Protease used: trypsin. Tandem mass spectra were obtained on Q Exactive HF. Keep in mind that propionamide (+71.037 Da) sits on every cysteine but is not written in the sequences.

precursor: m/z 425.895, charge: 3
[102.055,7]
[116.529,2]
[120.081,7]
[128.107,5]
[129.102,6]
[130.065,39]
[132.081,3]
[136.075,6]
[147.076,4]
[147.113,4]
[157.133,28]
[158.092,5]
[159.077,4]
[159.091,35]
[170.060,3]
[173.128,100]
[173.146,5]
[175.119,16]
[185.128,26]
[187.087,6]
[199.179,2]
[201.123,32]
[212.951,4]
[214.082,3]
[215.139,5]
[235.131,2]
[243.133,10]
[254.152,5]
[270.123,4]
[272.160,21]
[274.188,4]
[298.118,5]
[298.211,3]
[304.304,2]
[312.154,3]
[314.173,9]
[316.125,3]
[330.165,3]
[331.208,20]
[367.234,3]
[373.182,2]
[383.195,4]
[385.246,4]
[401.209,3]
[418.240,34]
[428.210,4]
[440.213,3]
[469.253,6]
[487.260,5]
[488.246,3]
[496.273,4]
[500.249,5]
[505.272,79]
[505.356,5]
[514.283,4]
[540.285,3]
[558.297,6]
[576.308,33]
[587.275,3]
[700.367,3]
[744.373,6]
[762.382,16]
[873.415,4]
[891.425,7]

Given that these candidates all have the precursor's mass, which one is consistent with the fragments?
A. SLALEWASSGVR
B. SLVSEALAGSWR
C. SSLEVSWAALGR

Answer: A
Ion types: b and y; matched: 13 for A, 2 for B and 1 for C.

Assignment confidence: near certain
Assignments: 175.119 (y1) | 274.188 (y2) | 331.208 (y3) | 418.240 (y4) | 505.272 (y5) | 576.308 (y6) | 762.382 (y7) | 891.425 (y8) | 201.123 (b2) | 272.160 (b3) | 385.246 (b4) | 514.283 (b5) | 700.367 (b6) | 158.092 (y1-NH3) | 401.209 (y4-NH3) | 487.260 (y5-H2O) | 488.246 (y5-NH3) | 558.297 (y6-H2O) | 744.373 (y7-H2O) | 373.182 (y7-NH3++) | 873.415 (y8-H2O) | 254.152 (b3-H2O) | 367.234 (b4-H2O) | 496.273 (b5-H2O) | 173.128 (a2) | 157.133 (int LA-CO) | 159.077 (int AS) | 185.128 (int LA) | 215.139 (int LE-CO) | 243.133 (int LE) | 298.211 (int LAL) | 314.173 (int ALE) | 500.249 (int ALEW) | 102.055 (imm(E)) | 159.091 (imm(W))